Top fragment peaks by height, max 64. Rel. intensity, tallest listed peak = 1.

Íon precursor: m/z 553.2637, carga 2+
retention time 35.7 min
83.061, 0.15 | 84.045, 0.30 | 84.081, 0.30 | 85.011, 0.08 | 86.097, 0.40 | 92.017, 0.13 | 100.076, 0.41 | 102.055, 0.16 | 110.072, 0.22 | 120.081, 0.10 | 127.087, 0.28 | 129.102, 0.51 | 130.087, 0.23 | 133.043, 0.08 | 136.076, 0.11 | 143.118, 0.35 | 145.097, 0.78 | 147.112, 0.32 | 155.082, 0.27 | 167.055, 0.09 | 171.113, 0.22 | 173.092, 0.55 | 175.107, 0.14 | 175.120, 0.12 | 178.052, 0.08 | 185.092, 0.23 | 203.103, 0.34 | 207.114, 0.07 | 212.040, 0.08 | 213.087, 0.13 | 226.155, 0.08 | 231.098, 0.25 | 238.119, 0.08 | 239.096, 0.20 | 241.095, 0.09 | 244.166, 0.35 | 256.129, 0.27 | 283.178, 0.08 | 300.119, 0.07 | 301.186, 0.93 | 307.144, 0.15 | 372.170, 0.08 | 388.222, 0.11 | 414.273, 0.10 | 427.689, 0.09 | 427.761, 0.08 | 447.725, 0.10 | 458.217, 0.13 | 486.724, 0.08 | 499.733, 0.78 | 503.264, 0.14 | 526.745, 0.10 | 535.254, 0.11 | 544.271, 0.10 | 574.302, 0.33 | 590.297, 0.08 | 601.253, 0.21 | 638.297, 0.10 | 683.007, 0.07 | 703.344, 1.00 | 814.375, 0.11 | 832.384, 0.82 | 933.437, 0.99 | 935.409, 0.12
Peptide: ATTEEC[Carbamidomethyl]IGPK
Certainty: very high
Could also be: n/a
Chemical formula: C45H76N12O18S; Precursor error: +0.7 ppm; Measured neutral mass: 1104.513 Da; Order taken from the database: A1-T2
Fragment annotation: 84.045 -> imm E-H2O | 84.081 -> imm K-NH3 | 86.097 -> imm L/I | 102.055 -> imm E | 129.102 -> y1-H2O | 130.087 -> y1-NH3 | 133.043 -> imm C(cam) | 143.118 -> IG-CO internal | 145.097 -> a2 | 147.112 -> y1 | 155.082 -> b2-H2O | 171.113 -> IG internal | 173.092 -> b2 | 175.107 -> TT-CO internal | 185.092 -> TT-H2O internal | 203.103 -> TT internal | 213.087 -> TE-H2O internal | 226.155 -> y2-H2O | 231.098 -> TE internal | 244.166 -> y2 | 256.129 -> b3-H2O | 283.178 -> y3-H2O | 301.186 -> y3 | 414.273 -> y4 | 458.217 -> y8-H2O(2+) | 574.302 -> y5 | 703.344 -> y6 | 814.375 -> y7-H2O | 832.384 -> y7 | 933.437 -> y8

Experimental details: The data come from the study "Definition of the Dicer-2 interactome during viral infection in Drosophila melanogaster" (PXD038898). Taxonomy: Drosophila melanogaster. Whole flies lysed, anti-GFP immunoprecipitation (uMACS), methanol/ammonium acetate precipitation, reduction-alkylation, trypsin digestion; nanoLC C18 reversed-phase, Q Exactive Plus, positive mode DDA, HCD; spectral counting. Recorded for this sample: material: whole adult flies; extract: anti-GFP immunoprecipitate. Proteolytic enzyme: trypsin.